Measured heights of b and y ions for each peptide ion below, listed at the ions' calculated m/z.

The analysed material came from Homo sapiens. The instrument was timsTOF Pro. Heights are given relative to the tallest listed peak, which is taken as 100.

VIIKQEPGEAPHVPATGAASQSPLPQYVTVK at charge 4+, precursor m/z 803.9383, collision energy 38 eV
326.244	49	b3
474.282	71	y8++
566.324	44	y10++
582.397	42	b5
650.356	36	b12++
699.891	100	b13++
711.440	25	b6
737.419	34	y6
834.472	26	y7
862.970	48	b17++
898.489	38	b18++
934.007	57	b19++
1041.553	36	b21++
1044.609	38	y9
1085.069	50	b22++
1131.641	50	y10

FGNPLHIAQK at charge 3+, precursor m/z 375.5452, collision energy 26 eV
346.208	25	y3
403.748	100	y7++
416.193	55	b4
459.293	57	y4
489.280	55	y9++
596.352	42	y5
709.436	34	y6
806.488	68	y7

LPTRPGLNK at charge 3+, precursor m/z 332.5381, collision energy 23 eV
311.687	83	b6++
441.761	73	y8++
528.314	55	y5
622.367	35	b6
684.415	27	y6
785.463	100	y7

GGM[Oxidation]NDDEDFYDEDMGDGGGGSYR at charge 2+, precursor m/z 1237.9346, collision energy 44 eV
482.236	75	y4
491.155	73	b5
606.182	48	b6
653.300	45	y7
768.327	97	y8
825.349	100	y9
850.252	62	b8
956.389	52	y10
1071.416	52	y11
1200.459	32	y12

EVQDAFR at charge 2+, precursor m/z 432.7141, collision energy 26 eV
229.118	100	b2
322.187	37	y2
393.224	79	y3
508.251	71	y4
636.310	81	y5

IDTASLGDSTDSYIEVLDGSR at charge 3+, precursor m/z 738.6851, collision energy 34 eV
319.172	96	y3
330.166	51	b3
401.203	66	b4
434.199	68	y4
444.743	100	y8++
488.235	44	b5
526.275	47	y9++
547.283	78	y5
601.319	79	b6
646.352	39	y6
658.341	56	b7
773.368	51	b8
775.394	84	y7
888.479	54	y8
1051.542	96	y9
1076.474	46	b11

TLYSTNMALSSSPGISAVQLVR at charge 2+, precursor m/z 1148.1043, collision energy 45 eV
215.139	44	b2
274.187	66	y2
465.234	47	b4
515.330	50	y4
566.282	40	b5
614.398	50	y5
680.325	19	b6
685.436	69	y6
772.468	100	y7
811.365	43	b7
882.403	91	b8
885.552	32	y8
995.487	45	b9
1039.626	46	y10
1082.519	14	b10
1126.658	58	y11
1213.690	28	y12
1300.722	27	y13
1413.806	32	y14